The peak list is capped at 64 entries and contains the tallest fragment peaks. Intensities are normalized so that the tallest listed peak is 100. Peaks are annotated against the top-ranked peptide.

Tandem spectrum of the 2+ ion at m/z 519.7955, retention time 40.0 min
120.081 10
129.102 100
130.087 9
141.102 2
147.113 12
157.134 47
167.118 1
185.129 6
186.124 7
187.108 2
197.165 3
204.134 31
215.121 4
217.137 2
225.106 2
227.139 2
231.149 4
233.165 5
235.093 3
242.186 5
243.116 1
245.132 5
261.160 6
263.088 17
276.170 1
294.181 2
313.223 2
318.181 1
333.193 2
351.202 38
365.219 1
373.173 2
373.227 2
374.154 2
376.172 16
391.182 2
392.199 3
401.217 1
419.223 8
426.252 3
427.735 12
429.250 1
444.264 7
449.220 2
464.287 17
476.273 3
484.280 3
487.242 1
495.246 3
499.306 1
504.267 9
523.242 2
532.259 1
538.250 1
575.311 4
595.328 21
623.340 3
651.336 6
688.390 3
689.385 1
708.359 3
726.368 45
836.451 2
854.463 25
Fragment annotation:
y1 +K 147.113
y2 +G 204.134
y3 +F 351.202
y4 +L 464.287
y5 +M 595.328
y6 +M 726.368
y7 +K 854.463
y7(2+) 427.735
y8(2+) +L 484.280
b2 +AL 185.129
b3 +K 313.223
b4 +M 444.264
b6 +ML 688.390
y1-H2O 129.102
y1-NH3 130.087
y2-H2O 186.124
y2-NH3 187.108
y3-H2O 333.193
y7-NH3(2+) 419.223
b2-H2O 167.118
b4-H2O 426.252
a2 157.134
ML-CO internal 217.137
LF-CO internal 233.165
MM-CO internal 235.093
LK internal 242.186
ML internal 245.132
LF internal 261.160
MM internal 263.088
LFG internal 318.181
LKM internal 373.227
MML internal 376.172
KMM internal 391.182
MLF internal 392.199
MLFG internal 449.220
LKMM internal 504.267
MMLF internal 523.242
immonium F 120.081
What it could be:
* ALKMMLFGK (very high, 99%)
Molecular formula: C48H83N11O10S2
Bond coverage: 8 of 8
Residues whose order the peaks leave open: none

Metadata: Conditions of this sample: run type: standard. Fragmentation type: HCD. No biological sample was used; the peptides were synthesised.